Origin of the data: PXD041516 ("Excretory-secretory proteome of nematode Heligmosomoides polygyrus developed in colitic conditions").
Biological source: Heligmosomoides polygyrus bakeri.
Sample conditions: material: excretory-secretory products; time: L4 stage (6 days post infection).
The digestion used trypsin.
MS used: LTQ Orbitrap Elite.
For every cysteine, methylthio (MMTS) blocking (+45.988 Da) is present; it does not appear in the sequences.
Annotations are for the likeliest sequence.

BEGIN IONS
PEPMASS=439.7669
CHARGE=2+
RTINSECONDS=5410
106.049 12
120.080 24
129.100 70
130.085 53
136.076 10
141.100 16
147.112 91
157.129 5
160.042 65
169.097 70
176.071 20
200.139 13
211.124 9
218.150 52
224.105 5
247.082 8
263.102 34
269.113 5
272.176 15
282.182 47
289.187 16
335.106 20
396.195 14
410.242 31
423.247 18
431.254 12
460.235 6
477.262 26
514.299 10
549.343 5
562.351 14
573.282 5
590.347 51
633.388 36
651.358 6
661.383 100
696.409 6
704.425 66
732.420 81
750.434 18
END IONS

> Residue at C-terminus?
Lysine, symbol K.

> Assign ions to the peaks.
120.080: immonium F; 130.085: y1-NH3; 147.112: y1; 200.139: y2-H2O; 218.150: y2; 289.187: y3; 431.254: prec-NH3 2+; 460.235: b3-NH3; 477.262: b3; 549.343: y5; 562.351: a4; 590.347: b4; 633.388: a5; 661.383: b5; 696.409: y6; 704.425: a6; 732.420: b6

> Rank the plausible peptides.
* [Delta:H(2)C(2)]-RFFLAAK, probability 90%